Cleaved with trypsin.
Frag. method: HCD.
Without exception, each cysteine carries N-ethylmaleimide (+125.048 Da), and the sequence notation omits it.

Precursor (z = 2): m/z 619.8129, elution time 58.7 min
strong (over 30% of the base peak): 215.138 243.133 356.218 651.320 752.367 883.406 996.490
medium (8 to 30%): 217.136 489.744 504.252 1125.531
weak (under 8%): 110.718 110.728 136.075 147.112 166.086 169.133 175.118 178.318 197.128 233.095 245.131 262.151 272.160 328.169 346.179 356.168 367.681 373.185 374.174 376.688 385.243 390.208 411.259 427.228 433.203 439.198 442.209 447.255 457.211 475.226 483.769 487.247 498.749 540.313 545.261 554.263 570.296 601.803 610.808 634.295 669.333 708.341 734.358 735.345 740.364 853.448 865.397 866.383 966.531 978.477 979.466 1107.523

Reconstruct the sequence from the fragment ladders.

Precursor at m/z 619.8129 and 2+, hence neutral mass 1237.611 Da.

The y series goes from the C-terminus, and its starting value is water plus a proton (19.018):
y1 175.118: +156.100 = R
y2 262.151: +87.033 = S
y3 390.208: +128.057 = Q
y4 504.252: +114.044 = N
y5 651.320: +147.068 = F
y6 752.367: +101.047 = T
y7 883.406: +131.039 = M
y8 996.490: +113.084 = L/I
y9 1125.531: +129.041 = E
The whole peptide (MH+) lies 113.09 above the last y ion, matching L/I

For the b series, read from the N-terminus and start from a proton (1.007):
b2 243.133: +242.126 = a gap (could be E + L/I, or K + N, in either order)
b3 356.218: +113.085 = L/I

Sequence matched: IELMTFNQSR (theoretical mass 1237.613 Da). The masses do not tell L from I, so that choice is not read from the ladders.

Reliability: 99%
Peak identities: y_1 = 175.118, a_2 = 215.138, int LM-CO = 217.136, int MT = 233.095, b_2 = 243.133, int LM = 245.131, y_2 = 262.151, int LMT-H2O = 328.169, int LMT = 346.179, b_3 = 356.218, y_6-H2O++ = 367.681, y_3-NH3 = 373.185, int ELM = 374.174, y_6++ = 376.688, y_3 = 390.208, y_7-H2O++ = 433.203, y_7++ = 442.209, y_8-H2O++ = 489.744, y_8++ = 498.749, y_4 = 504.252, y_9-H2O++ = 554.263, b_5-H2O = 570.296, prec-H2O++ = 610.808, y_5-NH3 = 634.295, y_5 = 651.320, y_6-H2O = 734.358, y_6-NH3 = 735.345, y_6 = 752.367, y_7-H2O = 865.397, y_7-NH3 = 866.383, y_7 = 883.406, y_8-H2O = 978.477, y_8-NH3 = 979.466, y_8 = 996.490, y_9-H2O = 1107.523, y_9 = 1125.531